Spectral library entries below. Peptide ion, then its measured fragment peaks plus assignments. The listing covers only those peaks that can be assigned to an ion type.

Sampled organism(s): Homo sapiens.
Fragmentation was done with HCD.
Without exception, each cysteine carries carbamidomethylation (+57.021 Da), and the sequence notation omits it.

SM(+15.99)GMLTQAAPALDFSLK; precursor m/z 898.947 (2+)
120.081 | 6 = imm. F;
129.102 | 8 = y1-H2O;
130.087 | 5 = y1-NH3;
147.113 | 9 = y1;
171.077 | 5 = b2-CH4SO;
215.140 | 4 = internal-LT;
228.098 | 6 = b3-CH4SO;
230.114 | 6 = internal-TQ;
235.075 | 22 = b2;
260.197 | 7 = y2;
274.087 | 5 = b3-H2O;
282.181 | 7 = internal-PAL;
292.097 | 76 = b3;
301.151 | 7 = internal-TQA;
311.172 | 4 = internal-AAPA;
336.105 | 9 = internal-M(+15.99)GM;
347.229 | 14 = y3;
359.139 | 5 = b4-CH4SO;
372.188 | 5 = internal-TQAA;
395.142 | 15 = a4;
397.208 | 33 = internal-PALD;
403.201 | 5 = internal-GMLT;
405.126 | 10 = b4-H2O;
414.235 | 6 = internal-LTQA;
423.137 | 24 = b4;
472.223 | 6 = b5-CH4SO;
494.297 | 32 = y4;
508.226 | 10 = a5;
518.208 | 6 = b5-H2O;
536.222 | 6 = b5;
544.277 | 9 = internal-PALDF;
609.325 | 19 = y5;
619.259 | 4 = b6-H2O;
631.311 | 10 = internal-PALDFS;
722.409 | 13 = y6;
872.490 | 7 = y8-H2O;
890.499 | 100 = y8;
943.518 | 4 = y9-H2O;
961.536 | 45 = y9;
1032.573 | 30 = y10;
1142.617 | 5 = y11-H2O;
1143.602 | 11 = y11-NH3;
1160.634 | 14 = y11;
1261.680 | 30 = y12;
1374.762 | 19 = y13;
1562.831 | 6 = y15
Match probability: 0.99